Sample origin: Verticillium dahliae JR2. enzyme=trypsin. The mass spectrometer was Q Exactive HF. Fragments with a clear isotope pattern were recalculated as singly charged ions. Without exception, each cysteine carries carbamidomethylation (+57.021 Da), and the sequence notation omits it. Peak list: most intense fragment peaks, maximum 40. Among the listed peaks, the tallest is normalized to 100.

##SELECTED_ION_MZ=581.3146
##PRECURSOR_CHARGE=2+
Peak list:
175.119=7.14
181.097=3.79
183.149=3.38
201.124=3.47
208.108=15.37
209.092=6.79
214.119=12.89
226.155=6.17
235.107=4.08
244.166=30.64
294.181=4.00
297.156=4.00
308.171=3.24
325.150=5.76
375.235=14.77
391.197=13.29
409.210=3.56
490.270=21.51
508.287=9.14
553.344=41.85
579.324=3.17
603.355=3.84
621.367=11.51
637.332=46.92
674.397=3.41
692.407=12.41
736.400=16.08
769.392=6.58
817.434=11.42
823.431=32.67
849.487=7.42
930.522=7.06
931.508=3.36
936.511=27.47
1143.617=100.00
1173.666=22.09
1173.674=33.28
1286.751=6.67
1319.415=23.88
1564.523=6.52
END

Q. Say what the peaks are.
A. 175.12 y_1 +R, 375.24 y_3 +SI, 637.33 y_5 +FD, 736.40 y_6 +V, 823.43 y_7 +S, 936.51 y_8 +I, 508.29 y_9-H2O^2+, 208.11 b_2-H2O, 209.09 b_2-NH3, 409.21 b_4-NH3, 769.39 b_7-H2O

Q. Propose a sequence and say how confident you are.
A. QPISVFDSIR (near certain)

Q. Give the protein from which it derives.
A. aromatic-amino-acid transaminase (BJF96_g4713, A0A2J8C4K0), residues 44 to 53.

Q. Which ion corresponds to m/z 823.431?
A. The peak at m/z 823.431 comes from y_7, that is, the last 7 residues (SVFDSIR), charge 1+.

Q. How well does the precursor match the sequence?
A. With a calculated m/z of 581.3168, the error comes to -3.7 ppm.